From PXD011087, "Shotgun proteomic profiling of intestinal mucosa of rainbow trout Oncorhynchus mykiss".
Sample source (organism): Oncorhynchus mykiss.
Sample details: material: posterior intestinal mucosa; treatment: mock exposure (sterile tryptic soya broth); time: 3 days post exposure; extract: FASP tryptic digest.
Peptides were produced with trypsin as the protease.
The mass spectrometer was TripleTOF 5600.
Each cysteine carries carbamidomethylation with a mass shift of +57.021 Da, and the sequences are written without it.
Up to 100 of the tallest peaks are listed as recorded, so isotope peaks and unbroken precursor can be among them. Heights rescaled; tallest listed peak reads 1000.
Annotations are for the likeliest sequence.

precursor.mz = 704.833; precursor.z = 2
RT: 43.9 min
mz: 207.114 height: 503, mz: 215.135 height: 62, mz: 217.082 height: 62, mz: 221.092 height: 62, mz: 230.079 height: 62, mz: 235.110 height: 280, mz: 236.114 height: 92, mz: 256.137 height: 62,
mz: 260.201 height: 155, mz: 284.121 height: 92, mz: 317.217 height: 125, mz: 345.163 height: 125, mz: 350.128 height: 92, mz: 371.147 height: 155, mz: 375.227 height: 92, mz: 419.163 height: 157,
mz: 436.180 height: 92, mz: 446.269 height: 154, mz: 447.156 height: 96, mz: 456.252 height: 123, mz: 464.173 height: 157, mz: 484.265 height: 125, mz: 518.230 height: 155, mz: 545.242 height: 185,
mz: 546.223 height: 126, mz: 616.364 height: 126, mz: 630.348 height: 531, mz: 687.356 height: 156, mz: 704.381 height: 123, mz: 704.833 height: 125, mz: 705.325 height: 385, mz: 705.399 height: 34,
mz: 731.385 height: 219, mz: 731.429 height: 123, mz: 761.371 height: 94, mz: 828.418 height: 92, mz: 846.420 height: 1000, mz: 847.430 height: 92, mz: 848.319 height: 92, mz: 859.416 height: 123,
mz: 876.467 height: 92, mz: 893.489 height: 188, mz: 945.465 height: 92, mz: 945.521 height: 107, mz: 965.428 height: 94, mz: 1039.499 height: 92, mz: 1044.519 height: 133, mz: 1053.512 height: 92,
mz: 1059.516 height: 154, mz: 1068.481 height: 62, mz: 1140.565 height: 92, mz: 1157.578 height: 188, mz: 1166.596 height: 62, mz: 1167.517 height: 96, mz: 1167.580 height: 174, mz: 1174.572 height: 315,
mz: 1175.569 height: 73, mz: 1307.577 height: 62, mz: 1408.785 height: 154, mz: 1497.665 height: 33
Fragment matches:
y2 260.201
y3 375.227
y6 630.348
y7 731.385
y8 846.420
y10 1059.516
y11 1174.572
b2 235.110
b3 350.128
b4 464.173
y8-H2O 828.418
b4-NH3 447.156
b5-H2O 545.242
b5-NH3 546.223
a2 207.114
a4 436.180
precursor++ 704.833
internal DT 217.082
internal DN 230.079
b2 isotope 236.114
y8 isotope 847.430
y11 isotope 1175.569
Proposed sequence: SFDNVDTPASDLK
Probability correct: 0.99
PTMs: none
Chemical formula: C60H93N15O24
Bond coverage: 8 of 12
Precursor neutral mass: 1407.651 Da